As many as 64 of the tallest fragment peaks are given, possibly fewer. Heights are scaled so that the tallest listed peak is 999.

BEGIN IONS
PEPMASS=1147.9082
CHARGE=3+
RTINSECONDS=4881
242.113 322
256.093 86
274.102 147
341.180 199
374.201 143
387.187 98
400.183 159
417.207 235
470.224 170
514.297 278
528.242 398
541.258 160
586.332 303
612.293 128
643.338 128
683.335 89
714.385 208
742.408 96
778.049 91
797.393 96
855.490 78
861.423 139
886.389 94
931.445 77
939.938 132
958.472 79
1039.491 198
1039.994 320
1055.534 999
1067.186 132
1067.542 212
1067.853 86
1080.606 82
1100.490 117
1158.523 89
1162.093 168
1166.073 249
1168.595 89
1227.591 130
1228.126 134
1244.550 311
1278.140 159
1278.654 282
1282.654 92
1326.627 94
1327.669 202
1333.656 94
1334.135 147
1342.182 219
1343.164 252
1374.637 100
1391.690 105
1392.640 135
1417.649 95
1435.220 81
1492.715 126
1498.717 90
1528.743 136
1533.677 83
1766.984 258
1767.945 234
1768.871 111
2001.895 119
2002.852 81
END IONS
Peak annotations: 855.490 is y_9, 1080.606 is y_11, 1162.093 is y_22^2+, 1278.140 is y_24^2+, 1342.182 is y_25^2+, 1391.690 is y_26^2+, 1435.220 is y_27^2+, 1492.715 is y_28^2+, 274.102 is b_3, 387.187 is b_4, 514.297 is y_5-NH3, 1766.984 is y_17-NH3, 256.093 is b_3-H2O, 1333.656 is b_25-H2O^2+, 1334.135 is b_25-NH3^2+
Possible sequences:
#1 GESLADSVQTMSCYADVVVLRHPQPGAVELAAK	0.90
Modifications: none; Monoisotopic mass: 3440.7068 Da; Precursor mass error: -1.2 ppm; Explained intensity: 20%; Bonds covered: 10 of 32; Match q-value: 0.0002; Source protein: Multifunctional protein CAD (CAD, P27708); Position in protein: 2004-2036; Species: Homo sapiens; Stretches of unproven order: G1-S3, T10-M11, S12-H22, P23-Q24, P25-K33

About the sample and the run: Species sampled: Homo sapiens. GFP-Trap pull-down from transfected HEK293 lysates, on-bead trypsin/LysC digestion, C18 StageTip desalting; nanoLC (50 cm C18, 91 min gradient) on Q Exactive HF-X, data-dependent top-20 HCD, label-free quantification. Sample conditions: strain: HEK293; material: cell lysate; extract: GFP-Trap affinity pull-down. Digestion: trypsin. Instrument = Q Exactive HF-X; fragmentation = HCD.